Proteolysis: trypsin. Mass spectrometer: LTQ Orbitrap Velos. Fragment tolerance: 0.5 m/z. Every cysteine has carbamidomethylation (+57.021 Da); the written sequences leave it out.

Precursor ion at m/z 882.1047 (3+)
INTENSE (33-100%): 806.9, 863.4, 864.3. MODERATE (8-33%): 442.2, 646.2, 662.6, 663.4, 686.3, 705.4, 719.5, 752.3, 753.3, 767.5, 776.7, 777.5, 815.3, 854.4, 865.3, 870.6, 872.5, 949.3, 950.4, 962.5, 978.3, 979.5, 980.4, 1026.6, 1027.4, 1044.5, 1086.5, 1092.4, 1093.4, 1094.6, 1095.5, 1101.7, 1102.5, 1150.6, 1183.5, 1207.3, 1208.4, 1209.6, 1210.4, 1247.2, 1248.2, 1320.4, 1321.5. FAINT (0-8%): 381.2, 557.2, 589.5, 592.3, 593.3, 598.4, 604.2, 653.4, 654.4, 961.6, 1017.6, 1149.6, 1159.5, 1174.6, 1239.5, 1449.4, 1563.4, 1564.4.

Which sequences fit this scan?
LLTQHENIK[Label:2H(4)]NEIDNYEEDYQK[Label:2H(4)]
Estimated probability: 99%
Alternatives: n/a

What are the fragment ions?
y3 = 442.2 | y4 = 557.2 | b10-18^2+ = 589.5 | b5 = 593.3 | b10^2+ = 598.4 | y9^2+ = 604.2 | b11^2+ = 662.6 | y5 = 686.3 | b12^2+ = 719.5 | b13^2+ = 776.7 | y19^3+ = 806.9 | y6 = 815.3 | b8 = 949.3 | b8 iso1 = 950.4 | y7 = 978.3 | y16-18^2+ = 1017.6 | y16^2+ = 1026.6 | b17^2+ = 1044.5 | y8 = 1092.4 | y8 iso1 = 1093.4 | y17^2+ = 1095.5 | b18^2+ = 1102.5 | y18^2+ = 1159.5 | b19-18^2+ = 1174.6 | b19^2+ = 1183.5 | y9 = 1207.3 | y9 iso1 = 1208.4 | y19^2+ = 1209.6 | y10 = 1320.4 | y10 iso1 = 1321.5 | y11 = 1449.4 | y12 = 1563.4 | y12 iso1 = 1564.4

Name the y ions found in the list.
y3, y4, y5, y6, y7, y8, y9, y10, y11, y12, y16, y17, y18 and y19.

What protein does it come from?
Spectrin beta chain, non-erythrocytic 1 (SPTBN1, Q01082), residues 1100 to 1120.

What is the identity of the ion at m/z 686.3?
The peak at m/z 686.3 belongs to y5, i.e. the last 5 residues (EDYQK), charge 1+.

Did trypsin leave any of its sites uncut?
Zero.